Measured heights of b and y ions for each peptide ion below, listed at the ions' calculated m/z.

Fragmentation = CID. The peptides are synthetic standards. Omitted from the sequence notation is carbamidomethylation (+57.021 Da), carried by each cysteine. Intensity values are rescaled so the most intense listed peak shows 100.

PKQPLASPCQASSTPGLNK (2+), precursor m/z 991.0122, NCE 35
-----
1755.87: 5 "y17"
1720.87: 7 "b17"
1627.81: 98 "y16"
1607.78: 1 "b16"
1530.76: 4 "y15"
1453.71: 64 "b14"
1417.67: 34 "y14"
1352.66: 12 "b13"
1346.64: 78 "y13"
1265.63: 10 "b12"
1259.60: 100 "y12"
1178.60: 15 "b11"
1162.55: 6 "y11"
1107.56: 9 "b10"
1002.52: 3 "y10"
979.50: 2 "b9"
942.49: 6 "y18^2+"
917.96: 24 "b18^2+"
878.44: 14 "y17^2+"
874.46: 12 "y9"
860.94: 9 "b17^2+"
819.47: 3 "b8"
814.41: 26 "y16^2+"
804.40: 7 "b16^2+"
803.43: 19 "y8"
765.88: 2 "y15^2+"
727.36: 2 "b14^2+"
722.42: 38 "b7"
716.39: 12 "y7"
709.34: 1 "y14^2+"
676.84: 1 "b13^2+"
673.82: 1 "y13^2+"
635.39: 30 "b6"
630.31: 9 "y12^2+"
629.36: 13 "y6"
564.35: 9 "b5"
528.31: 71 "y5"
451.27: 1 "b4"
431.26: 3 "y4"
374.24: 2 "y3"
354.21: 32 "b3"
-----

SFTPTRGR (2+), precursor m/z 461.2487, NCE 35
-----
834.46: 1 "y7"
747.38: 17 "b7"
690.36: 12 "b6"
687.39: 18 "y6"
586.34: 44 "y5"
534.26: 12 "b5"
489.29: 8 "y4"
433.21: 100 "b4"
417.73: 36 "y7^2+"
388.24: 6 "y3"
374.19: 11 "b7^2+"
345.68: 2 "b6^2+"
344.20: 41 "y6^2+"
336.16: 25 "b3"
293.67: 40 "y5^2+"
245.15: 4 "y4^2+"
235.11: 30 "b2"
232.14: 17 "y2"
175.12: 20 "y1"
-----

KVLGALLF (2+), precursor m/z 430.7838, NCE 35
-----
695.48: 100 "b7"
633.40: 5 "y6"
582.40: 23 "b6"
520.31: 9 "y5"
469.31: 28 "b5"
398.28: 3 "b4"
392.25: 19 "y3"
348.24: 17 "b7^2+"
341.25: 9 "b3"
279.17: 13 "y2"
228.17: 3 "b2"
166.09: 47 "y1"
-----